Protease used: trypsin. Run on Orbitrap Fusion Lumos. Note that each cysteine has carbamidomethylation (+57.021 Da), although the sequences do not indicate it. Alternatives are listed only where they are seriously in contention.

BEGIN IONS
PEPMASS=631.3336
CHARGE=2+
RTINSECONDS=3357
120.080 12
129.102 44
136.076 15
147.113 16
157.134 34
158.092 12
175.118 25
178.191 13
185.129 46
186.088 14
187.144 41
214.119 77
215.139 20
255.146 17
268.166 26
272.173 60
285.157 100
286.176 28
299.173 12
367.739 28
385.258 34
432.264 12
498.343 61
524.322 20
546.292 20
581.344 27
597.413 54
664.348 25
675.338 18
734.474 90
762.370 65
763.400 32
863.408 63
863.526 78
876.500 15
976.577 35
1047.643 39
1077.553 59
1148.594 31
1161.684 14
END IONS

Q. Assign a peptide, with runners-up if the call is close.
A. IATLTSEEREL
Assignment confidence: confident, 99%

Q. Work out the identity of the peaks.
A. y6 762.370, y7 863.408, y9 1077.553, b2 185.129, a2 157.134, y10 1148.594, b3 286.176, b3-H2O 268.166, y4 546.292, y5 675.338

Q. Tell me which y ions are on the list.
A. y4, y5, y6, y7, y9 and y10.